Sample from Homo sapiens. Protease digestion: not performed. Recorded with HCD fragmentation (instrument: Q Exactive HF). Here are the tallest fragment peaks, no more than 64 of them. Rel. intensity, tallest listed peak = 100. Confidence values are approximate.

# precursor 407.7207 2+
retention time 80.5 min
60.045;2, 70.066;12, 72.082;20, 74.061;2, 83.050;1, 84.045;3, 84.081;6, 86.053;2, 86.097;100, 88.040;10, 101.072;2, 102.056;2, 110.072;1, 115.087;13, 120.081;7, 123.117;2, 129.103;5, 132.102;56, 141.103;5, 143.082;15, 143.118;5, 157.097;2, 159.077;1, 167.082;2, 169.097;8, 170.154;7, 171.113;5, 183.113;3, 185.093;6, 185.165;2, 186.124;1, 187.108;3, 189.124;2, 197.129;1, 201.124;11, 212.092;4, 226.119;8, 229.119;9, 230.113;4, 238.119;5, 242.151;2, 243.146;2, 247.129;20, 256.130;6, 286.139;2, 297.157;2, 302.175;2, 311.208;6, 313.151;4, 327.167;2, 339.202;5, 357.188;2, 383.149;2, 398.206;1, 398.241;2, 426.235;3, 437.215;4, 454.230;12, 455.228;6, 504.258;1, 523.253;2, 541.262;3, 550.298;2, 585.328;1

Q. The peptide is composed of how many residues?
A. Its length is 9 residues.

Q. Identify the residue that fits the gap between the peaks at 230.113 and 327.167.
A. The peaks are 97.054 apart, matching proline (P) with residue mass 97.053.

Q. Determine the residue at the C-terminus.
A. L/I, that is, leucine or isoleucine.

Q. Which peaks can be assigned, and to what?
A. y1 (132.102); y2 (247.129); y6 (585.328); b2 (143.082); b3 (230.113); b4 (327.167); b5 (398.206); b6 (455.228); y2-H2O (229.119); b6-H2O (437.215); b7-H2O (550.298); a2 (115.087); int(PA-CO) (141.103); int(GL-CO) (143.118); int(SP-CO) (157.097); int(AS) (159.077); int(SP-H2O) (167.082); int(PA) (169.097); int(GL) (171.113); int(SP) (185.093); int(PAG) (226.119); int(ASP-H2O) (238.119); int(AGL) (242.151); int(ASP) (256.130); int(GLD) (286.139); int(SPAG) (313.151); int(PAGL) (339.202); int(PAGLD) (454.230); immonium S (60.045); immonium P (70.066); immonium L/I (86.097); immonium D (88.040)

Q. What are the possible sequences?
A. {"AASPAGLDL": "99%"}

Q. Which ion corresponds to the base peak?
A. m/z 86.097, ion immonium L/I, the immonium ion of leucine or isoleucine.

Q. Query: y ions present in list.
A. y1, y2 and y6.

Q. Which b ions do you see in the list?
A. b2, b3, b4, b5 and b6.